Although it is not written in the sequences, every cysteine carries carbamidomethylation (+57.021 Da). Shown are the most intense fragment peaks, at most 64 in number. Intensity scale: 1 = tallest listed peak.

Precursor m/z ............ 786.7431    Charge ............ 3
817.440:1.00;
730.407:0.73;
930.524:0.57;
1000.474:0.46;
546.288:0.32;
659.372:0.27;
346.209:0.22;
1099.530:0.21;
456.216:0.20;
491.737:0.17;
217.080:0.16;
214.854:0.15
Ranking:
1) GRDAAELDTAVSELISALAEAGAK - 90%
Chemical formula: C99H168N28O38
Precursor mass error: +0.0 ppm
Matched intensity: 97%
Bond coverage: 8 of 23
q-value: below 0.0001
Protein: Competence/damage-inducible protein CinA (CCNA_02756, A0A0H3CBF9)
Protein positions: 220-243
Observed mass: 2357.207 Da
Fragment ions: 346.21 = y4; 546.29 = y6 +AE; 659.37 = y7 +L; 730.41 = y8 +A; 817.44 = y9 +S; 930.52 = y10 +I; 1000.47 = b10; 1099.53 = b11 +V; 456.22 = b9-H2O 2+; 491.74 = b10-H2O 2+; 217.08 = int. DT

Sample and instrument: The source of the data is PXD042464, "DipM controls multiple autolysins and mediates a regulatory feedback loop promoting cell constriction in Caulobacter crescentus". Source organism: Caulobacter vibrioides. The proteins had been digested by trypsin. Instrument and fragmentation method: Q Exactive Plus, HCD.